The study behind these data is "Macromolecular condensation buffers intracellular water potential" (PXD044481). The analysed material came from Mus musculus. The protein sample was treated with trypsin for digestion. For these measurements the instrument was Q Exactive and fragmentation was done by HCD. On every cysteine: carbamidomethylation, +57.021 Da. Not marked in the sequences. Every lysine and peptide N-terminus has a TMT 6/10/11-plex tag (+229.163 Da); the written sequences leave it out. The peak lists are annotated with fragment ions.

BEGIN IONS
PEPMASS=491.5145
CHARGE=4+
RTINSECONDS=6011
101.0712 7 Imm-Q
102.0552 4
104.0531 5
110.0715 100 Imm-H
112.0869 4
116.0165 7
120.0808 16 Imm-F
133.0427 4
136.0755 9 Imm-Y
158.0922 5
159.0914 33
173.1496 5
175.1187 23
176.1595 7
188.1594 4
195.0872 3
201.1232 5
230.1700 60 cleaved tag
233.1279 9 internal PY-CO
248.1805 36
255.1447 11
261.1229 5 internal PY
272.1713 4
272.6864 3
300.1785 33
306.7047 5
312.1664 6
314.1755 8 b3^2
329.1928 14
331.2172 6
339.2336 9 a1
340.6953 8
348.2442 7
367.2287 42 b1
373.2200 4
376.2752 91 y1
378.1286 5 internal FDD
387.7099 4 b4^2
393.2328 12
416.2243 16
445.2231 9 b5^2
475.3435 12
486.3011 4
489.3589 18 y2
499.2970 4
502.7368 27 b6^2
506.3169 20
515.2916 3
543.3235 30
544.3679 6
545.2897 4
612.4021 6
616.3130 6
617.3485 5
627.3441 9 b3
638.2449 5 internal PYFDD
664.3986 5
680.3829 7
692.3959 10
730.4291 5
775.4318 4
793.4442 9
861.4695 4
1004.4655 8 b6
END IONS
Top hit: HPYFDDLDNQIK
Est. probability: 99%
Not ruled out: none in contention
PTMs: only the fixed ones | Elemental formula: C84[13C]8H137N19[15N]2O26 | Calculated mass: 1962.0253 Da | Precursor error: +1.8 ppm | Matched intensity: 51% | Backbone bonds with an ion: 7 of 11 | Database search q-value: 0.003 | Neutral mass: 1962.029 Da